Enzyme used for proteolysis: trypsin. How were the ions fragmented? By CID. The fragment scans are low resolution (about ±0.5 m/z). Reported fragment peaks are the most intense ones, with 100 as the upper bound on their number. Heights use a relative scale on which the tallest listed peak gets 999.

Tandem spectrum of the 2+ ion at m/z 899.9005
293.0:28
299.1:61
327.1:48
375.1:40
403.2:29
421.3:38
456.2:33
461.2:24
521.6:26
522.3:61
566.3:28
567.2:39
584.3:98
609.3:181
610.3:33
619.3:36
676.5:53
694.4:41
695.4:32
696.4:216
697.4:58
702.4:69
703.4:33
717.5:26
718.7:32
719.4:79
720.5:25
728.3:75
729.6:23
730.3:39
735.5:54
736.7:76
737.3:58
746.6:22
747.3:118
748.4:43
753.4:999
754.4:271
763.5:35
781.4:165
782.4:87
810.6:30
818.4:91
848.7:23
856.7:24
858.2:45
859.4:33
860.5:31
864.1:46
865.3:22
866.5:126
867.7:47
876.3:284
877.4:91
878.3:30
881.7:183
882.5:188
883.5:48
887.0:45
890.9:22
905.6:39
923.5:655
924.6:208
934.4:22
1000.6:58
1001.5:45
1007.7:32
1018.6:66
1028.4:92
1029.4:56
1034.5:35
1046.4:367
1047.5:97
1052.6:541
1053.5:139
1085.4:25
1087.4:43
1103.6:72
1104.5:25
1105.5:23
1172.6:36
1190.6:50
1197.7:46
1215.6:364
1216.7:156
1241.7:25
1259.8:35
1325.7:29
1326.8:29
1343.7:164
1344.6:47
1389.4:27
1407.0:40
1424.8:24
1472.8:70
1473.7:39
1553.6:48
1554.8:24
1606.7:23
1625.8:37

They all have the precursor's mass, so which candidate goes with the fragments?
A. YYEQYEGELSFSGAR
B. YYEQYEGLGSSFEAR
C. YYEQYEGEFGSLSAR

Choice B, YYEQYEGLGSSFEAR.

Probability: 0.99
What each peak is:
- a2, 299.1
- b2, 327.1
- b3, 456.2
- y4, 522.3
- b4-H2O, 566.3
- b4-NH3, 567.2
- b4, 584.3
- y5, 609.3
- y5 13C, 610.3
- y6, 696.4
- y6 13C, 697.4
- a5, 719.4
- b5-NH3, 730.3
- y7-H2O, 735.5
- b5, 747.3
- b5 13C, 748.4
- y7, 753.4
- y7 13C, 754.4
- y14^2+, 818.4
- y8, 866.5
- y8 13C, 867.7
- b6, 876.3
- b6 13C, 877.4
- y9, 923.5
- y9 13C, 924.6
- b8-H2O, 1028.4
- y10-H2O, 1034.5
- b8, 1046.4
- b8 13C, 1047.5
- y10, 1052.6
- y10 13C, 1053.5
- b9-H2O, 1085.4
- b9, 1103.6
- b9 13C, 1104.5
- b10-H2O, 1172.6
- b10, 1190.6
- y11-H2O, 1197.7
- y11, 1215.6
- y11 13C, 1216.7
- y12-H2O, 1325.7
- y12, 1343.7
- y12 13C, 1344.6
- b12, 1424.8
- y13, 1472.8
- y13 13C, 1473.7
- b13, 1553.6
- b14-H2O, 1606.7